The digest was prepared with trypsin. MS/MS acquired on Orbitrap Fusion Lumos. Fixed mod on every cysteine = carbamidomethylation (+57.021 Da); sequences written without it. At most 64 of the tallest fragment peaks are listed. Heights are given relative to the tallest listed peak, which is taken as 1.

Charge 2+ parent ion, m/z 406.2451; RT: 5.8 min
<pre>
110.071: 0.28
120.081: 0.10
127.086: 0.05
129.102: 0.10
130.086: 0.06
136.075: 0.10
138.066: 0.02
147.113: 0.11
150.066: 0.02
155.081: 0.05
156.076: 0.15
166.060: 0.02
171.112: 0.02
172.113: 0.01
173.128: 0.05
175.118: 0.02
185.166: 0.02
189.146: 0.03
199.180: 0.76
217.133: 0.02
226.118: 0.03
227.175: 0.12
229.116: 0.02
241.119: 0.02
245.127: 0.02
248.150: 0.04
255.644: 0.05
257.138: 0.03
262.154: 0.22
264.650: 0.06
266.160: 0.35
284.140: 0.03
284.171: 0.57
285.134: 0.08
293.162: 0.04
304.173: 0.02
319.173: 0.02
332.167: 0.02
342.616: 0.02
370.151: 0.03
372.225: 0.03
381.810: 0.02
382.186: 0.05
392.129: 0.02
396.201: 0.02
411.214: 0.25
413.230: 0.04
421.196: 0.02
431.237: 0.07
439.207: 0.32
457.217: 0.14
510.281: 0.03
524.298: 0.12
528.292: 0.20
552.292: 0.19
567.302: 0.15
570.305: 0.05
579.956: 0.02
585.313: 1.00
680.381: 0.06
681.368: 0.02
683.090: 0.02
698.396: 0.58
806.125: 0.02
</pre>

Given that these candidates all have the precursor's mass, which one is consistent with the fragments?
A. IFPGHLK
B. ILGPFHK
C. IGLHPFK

B; ILGPFHK. Matched b and y fragment ions: 3 for A, 9 for B and 5 for C.

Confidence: 98%
Assigned peaks:
  585.313 y5
  199.180 a2
  698.396 y6
  284.171 y2
  266.160 y2-H2O
  439.207 internal GPFH
  110.071 immonium H
  528.292 y4
  227.175 b2
  147.113 y1
  120.081 immonium F
  129.102 y1-H2O
  285.134 internal FH
  431.237 y3
  130.086 y1-NH3
  264.650 y4^2
  127.086 internal GP-CO
  155.081 internal GP
  382.186 internal PFH
  293.162 y5^2
  413.230 y3-H2O
  510.281 y4-H2O
  257.138 internal FH-CO
  217.133 internal PF-CO
  171.112 internal LG
  245.127 internal PF
  681.368 y6-NH3